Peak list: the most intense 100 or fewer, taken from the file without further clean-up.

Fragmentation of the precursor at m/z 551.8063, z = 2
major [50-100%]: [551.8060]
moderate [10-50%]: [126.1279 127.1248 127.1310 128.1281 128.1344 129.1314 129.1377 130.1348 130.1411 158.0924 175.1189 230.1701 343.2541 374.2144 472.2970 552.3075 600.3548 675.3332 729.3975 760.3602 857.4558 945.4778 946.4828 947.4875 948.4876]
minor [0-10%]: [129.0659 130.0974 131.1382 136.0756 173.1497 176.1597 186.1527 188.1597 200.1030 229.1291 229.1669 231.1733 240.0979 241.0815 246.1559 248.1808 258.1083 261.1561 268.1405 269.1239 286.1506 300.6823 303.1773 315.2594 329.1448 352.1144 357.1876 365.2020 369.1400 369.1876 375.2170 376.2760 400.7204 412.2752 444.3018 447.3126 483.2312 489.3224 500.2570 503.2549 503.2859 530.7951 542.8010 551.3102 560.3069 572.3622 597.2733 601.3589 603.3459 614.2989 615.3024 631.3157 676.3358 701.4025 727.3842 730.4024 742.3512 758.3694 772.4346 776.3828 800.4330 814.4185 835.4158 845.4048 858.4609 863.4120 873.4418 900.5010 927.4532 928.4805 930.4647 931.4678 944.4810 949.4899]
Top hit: [TMT6plex]-LEQEAGAR, high, 99%
PTMs: a TMT 6/10/11-plex tag on the N-terminus; Molecular formula: C43[13C]4H80N13[15N]O16; Monoisotopic mass: 1101.5981 Da; Precursor mass error: -0.1 ppm; Protein match: Palladin (PALLD, Q8WX93); Protein's organism: Homo sapiens; Neutral mass: 1101.598 Da; Order not shown by the fragments: none
Explained peaks: 175.1189 y1, 246.1559 y2, 303.1773 y3, 374.2144 y4, 503.2549 y5, 631.3157 y6, 760.3602 y7, 343.2541 b1, 472.2970 b2, 600.3548 b3, 729.3975 b4, 800.4330 b5, 857.4558 b6, 158.0924 y1-NH3, 229.1291 y2-NH3, 286.1506 y3-NH3, 357.1876 y4-NH3, 742.3512 y7-H2O, 315.2594 a1, 444.3018 a2, 572.3622 a3, 701.4025 a4, 772.4346 a5, 542.8010 precursor-H2O++, 551.8060 precursor++, 129.0659 internal AG, 200.1030 internal AGA, 240.0979 internal EQ-H2O, 258.1083 internal EQ, 329.1448 internal QEA, 230.1701 whole tag, 126.1279 tag reporter, 127.1248 tag reporter, 127.1310 tag reporter, 128.1281 tag reporter, 128.1344 tag reporter, 129.1314 tag reporter, 129.1377 tag reporter, 130.1348 tag reporter, 130.1411 tag reporter, 131.1382 tag reporter, 231.1733 whole tag 13C, 375.2170 y4 13C, 552.3075 precursor++ 13C, 601.3589 b3 13C, 730.4024 b4 13C, 858.4609 b6 13C

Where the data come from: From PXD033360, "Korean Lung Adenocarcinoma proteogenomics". This sample is of Homo sapiens origin. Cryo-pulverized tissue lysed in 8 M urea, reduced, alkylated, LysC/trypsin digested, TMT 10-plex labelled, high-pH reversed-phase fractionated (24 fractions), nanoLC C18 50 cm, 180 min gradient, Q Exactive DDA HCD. Recorded for this sample: material: lung tissue; clinical group: never-smoker lung adenocarcinoma without EGFR or ALK alteration; extract: tryptic peptides, high-pH reversed-phase fraction, global proteome; fraction: 18. Proteins were proteolysed with trypsin. Recorded with HCD fragmentation (instrument: Q Exactive).